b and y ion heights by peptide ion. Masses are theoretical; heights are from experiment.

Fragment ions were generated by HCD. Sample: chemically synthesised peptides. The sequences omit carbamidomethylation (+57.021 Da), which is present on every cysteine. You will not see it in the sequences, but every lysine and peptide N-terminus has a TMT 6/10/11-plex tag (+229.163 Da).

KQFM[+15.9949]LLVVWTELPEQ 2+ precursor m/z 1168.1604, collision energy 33
-----
147.076=11 "y1"
276.119=6 "y2"
373.172=78 "y3"
486.256=14 "y4"
587.428=5 "b1"
667.917=73 "b7^2"
715.487=2 "b2"
717.451=100 "b8^2"
810.491=19 "b9^2"
861.015=17 "b10^2"
862.555=3 "b3"
902.425=1 "y7"
925.536=27 "b11^2"
982.078=7 "b12^2"
1009.591=2 "b4"
1122.675=4 "b5"
1235.759=9 "b6"
1334.827=15 "b7"
1433.896=13 "b8"
1850.065=2 "b11"
1963.149=1 "b12"
-----

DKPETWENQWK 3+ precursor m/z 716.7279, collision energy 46
-----
345.197=100 "b1"
351.731=15 "b2^2"
376.276=98 "y1"
400.258=5 "b3^2"
464.779=49 "b4^2"
515.303=22 "b5^2"
562.355=49 "y2"
608.342=7 "b6^2"
672.864=7 "b7^2"
690.414=11 "y3"
702.455=24 "b2"
729.885=8 "b8^2"
804.457=12 "y4"
928.550=13 "b4"
933.499=7 "y5"
1029.598=8 "b5"
1119.578=3 "y6"
-----

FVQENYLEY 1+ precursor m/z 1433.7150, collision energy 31
-----
377.239=54 "b1"
476.307=54 "b2"
604.366=55 "b3"
733.408=60 "b4"
847.451=100 "b5"
1010.514=81 "b6"
1123.599=44 "b7"
1252.641=39 "b8"
-----

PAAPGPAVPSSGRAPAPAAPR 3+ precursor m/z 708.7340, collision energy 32
-----
172.108=1 "y3^2"
175.119=17 "y1"
256.153=4 "y5^2"
272.172=14 "y2"
327.223=2 "b1"
340.198=2 "y7^2"
343.209=4 "y3"
398.260=59 "b2"
414.246=1 "y4"
453.767=2 "y9^2"
469.297=85 "b3"
482.278=3 "y10^2"
511.299=10 "y5"
525.794=3 "y11^2"
566.350=2 "b4"
582.336=2 "y6"
617.836=16 "y13^2"
623.371=46 "b5"
667.370=4 "y14^2"
679.389=28 "y7"
687.888=13 "b13^2"
723.407=3 "b14^2"
750.426=20 "y8"
751.415=14 "y16^2"
779.926=8 "y17^2"
791.461=33 "b7"
807.452=7 "b16^2"
828.452=100 "y18^2"
855.978=2 "b17^2"
863.971=21 "y19^2"
890.530=19 "b8"
899.490=11 "y20^2"
927.015=11 "b19^2"
975.542=11 "b20^2"
1218.668=25 "b12"
1234.665=8 "y13"
1542.859=1 "b15"
1655.898=2 "y18"
-----